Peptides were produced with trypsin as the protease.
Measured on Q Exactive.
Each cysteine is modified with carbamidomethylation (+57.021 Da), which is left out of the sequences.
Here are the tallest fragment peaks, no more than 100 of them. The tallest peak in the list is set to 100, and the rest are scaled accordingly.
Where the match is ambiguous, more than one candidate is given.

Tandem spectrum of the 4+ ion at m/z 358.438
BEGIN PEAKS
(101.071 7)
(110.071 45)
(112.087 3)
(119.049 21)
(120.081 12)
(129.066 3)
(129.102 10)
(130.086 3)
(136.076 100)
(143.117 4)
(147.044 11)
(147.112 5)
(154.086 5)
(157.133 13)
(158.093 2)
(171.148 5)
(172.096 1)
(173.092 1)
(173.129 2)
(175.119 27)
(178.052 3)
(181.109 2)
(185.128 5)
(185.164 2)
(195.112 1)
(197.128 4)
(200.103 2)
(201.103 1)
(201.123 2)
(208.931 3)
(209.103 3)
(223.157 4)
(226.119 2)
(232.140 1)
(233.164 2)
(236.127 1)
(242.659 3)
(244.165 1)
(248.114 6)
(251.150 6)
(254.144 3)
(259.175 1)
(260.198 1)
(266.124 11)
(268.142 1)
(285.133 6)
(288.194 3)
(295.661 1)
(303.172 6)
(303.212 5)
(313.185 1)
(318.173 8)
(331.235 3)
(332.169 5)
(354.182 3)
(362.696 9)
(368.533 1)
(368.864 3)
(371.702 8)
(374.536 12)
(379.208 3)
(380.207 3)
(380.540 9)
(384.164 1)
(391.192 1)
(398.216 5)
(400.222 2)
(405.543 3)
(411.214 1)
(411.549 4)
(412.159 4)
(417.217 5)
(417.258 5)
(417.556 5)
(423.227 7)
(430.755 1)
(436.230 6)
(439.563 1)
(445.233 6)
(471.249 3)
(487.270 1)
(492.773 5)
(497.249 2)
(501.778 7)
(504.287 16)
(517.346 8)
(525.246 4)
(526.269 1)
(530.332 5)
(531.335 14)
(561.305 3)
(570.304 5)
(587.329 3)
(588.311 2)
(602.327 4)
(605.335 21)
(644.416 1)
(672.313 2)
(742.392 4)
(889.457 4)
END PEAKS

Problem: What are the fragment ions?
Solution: 175.119: y1, 303.212: y2, 417.258: y3, 504.287: y4, 605.335: y5, 303.172: y5²⁺, 742.392: y6, 371.702: y6²⁺, 889.457: y7, 445.233: y7²⁺, 501.778: y8²⁺, 570.304: y9²⁺, 380.540: y9³⁺, 423.227: y11³⁺, 158.093: y1-NH3, 487.270: y4-NH3, 587.329: y5-H2O, 588.311: y5-NH3, 362.696: y6-H2O²⁺, 436.230: y7-H2O²⁺, 492.773: y8-H2O²⁺, 561.305: y9-H2O²⁺, 354.182: precursor-NH3⁴⁺, 101.071: internal-GA-CO, 129.066: internal-GA, 181.109: internal-AH-CO, 209.103: internal-AH, 223.157: internal-HL-CO, 251.150: internal-HL, 266.124: internal-GAH, 285.133: internal-FH, 379.208: internal-GAHL, 398.216: internal-HLF, 110.071: Imm-H, 112.087: Imm-R-NH3, 120.081: Imm-F, 136.076: Imm-Y

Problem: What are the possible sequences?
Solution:
1. YGAHLFHTSNKR - confident

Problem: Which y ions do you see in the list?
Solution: y1, y2, y3, y4, y5, y6, y7, y8, y9 and y11.

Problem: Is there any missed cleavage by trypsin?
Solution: The enzyme failed to cut after K11, giving a count of 1.

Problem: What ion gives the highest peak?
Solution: The signal at m/z 136.076 corresponds to Imm-Y, namely the immonium ion of tyrosine.

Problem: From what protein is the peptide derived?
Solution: UDP-galactopyranose mutase (RAM_01135, A0A9R0NQG3), residues 72 to 83.